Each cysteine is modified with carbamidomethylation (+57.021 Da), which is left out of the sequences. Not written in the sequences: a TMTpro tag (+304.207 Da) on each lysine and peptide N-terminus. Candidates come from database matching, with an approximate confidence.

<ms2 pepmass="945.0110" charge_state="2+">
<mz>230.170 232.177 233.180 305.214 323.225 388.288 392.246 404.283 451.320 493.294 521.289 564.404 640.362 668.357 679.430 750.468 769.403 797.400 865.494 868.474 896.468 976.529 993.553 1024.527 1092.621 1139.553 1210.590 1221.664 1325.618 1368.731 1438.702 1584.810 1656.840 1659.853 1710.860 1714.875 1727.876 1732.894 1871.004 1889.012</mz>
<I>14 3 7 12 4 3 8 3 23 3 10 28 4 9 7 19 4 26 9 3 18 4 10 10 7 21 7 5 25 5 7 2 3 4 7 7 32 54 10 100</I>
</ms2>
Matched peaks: 305.214 = intact tag, 392.246 = b1, 451.320 = y1, 493.294 = a2, 521.289 = b2, 564.404 = y2, 640.362 = a3, 668.357 = b3, 679.430 = y3, 750.468 = y4, 769.403 = a4, 797.400 = b4, 865.494 = y5, 868.474 = a5, 896.468 = b5, 976.529 = y6-NH3, 993.553 = y6, 1024.527 = b6, 1092.621 = y7, 1139.553 = b7, 1210.590 = b8, 1221.664 = y8, 1325.618 = b9, 1368.731 = y9, 1438.702 = b10, 1889.012 = precursor
Candidate: SEFEVQDADLK (confidence 99%)
Mods: only the fixed ones; Monoisotopic mass: 1888.0075 Da; Error: -0.0 ppm; Intensity explained: 71%; Backbone bonds with an ion: 10 of 10; Protein match: Proliferation-associated protein 2G4 (PA2G4, A0A9F5II17); Measured neutral mass: 1888.007 Da

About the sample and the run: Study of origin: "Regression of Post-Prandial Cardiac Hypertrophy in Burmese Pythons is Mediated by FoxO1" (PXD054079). This sample is of Python bivittatus origin. Enzyme: trypsin. MS/MS acquired on Q Exactive HF-X. The peak lists were processed by MaxQuant, which moves fragments of known charge to their 1+ m/z.